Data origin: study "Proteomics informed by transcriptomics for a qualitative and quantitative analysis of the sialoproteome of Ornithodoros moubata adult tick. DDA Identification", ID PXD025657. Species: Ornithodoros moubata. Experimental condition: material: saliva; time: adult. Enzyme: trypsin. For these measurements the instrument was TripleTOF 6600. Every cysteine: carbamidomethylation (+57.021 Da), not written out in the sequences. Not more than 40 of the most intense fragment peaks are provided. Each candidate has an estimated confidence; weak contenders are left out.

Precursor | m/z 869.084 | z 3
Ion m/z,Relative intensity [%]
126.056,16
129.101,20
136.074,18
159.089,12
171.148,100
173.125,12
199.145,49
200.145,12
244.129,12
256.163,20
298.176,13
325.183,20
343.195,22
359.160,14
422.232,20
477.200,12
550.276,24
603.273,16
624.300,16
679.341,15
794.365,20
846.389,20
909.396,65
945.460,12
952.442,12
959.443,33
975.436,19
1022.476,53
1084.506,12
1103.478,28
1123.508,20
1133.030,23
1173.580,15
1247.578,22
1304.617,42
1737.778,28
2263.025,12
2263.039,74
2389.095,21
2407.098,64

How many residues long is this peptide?
Length: 23 residues.

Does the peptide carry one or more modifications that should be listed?
None.

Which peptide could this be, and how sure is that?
{"VVGSPFDDKVEQGPQIDDEQFQK": 0.99}

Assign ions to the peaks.
129.101 y1-H2O
171.148 a2
199.145 b2
200.145 b2+i
244.129 internal-DK
256.163 b3
325.183 b4-H2O
343.195 b4
422.232 y3
603.273 internal-PFDDK
624.300 y10^2
679.341 y5
794.365 y6
909.396 y7
945.460 b9
952.442 y16^2
1022.476 y8
1123.508 y19-NH3^2
1173.580 b11
1247.578 y10
1304.617 y11
2263.039 y19
2389.095 y21-H2O
2407.098 y21

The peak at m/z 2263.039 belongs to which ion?
At m/z 2263.039: y19, corresponding to the last 19 residues (PFDDKVEQGPQIDDEQFQK), charge 1+.

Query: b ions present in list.
b2, b3, b4, b9 and b11.